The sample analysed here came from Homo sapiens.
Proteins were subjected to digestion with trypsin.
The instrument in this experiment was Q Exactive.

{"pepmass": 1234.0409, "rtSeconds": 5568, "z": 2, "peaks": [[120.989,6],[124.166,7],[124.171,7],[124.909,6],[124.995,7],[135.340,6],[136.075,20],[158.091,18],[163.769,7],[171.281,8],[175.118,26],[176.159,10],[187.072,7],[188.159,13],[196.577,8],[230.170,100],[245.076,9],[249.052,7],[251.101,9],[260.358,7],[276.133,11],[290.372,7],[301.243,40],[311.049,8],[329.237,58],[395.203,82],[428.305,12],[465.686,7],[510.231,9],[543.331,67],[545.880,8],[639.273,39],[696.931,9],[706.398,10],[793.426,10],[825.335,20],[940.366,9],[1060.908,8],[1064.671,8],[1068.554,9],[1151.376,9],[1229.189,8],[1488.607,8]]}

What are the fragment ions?
175.118 y1+ +R, 395.203 y3+ +YG, 510.231 y4+ +D, 639.273 y5+ +E, 825.335 y7+ +AD, 940.366 y8+ +D, 329.237 b1+ +[+229.1629]-V, 428.305 b2+ +V, 543.331 b3+ +D, 706.398 b4+ +Y, 793.426 b5+ +S, 1068.554 b7+ +QF, 158.091 y1-NH3+, 1060.908 y18-H2O++, 301.243 a1+, 187.072 int DA, 245.076 int DE, 251.101 int YS, 276.133 int QF, 136.075 Y immonium, 230.170 intact tag

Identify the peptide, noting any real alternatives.
[+229.1629]-VVDYSQFQESDDADEDYGR
Posterior probability: 0.99
Next best: nothing close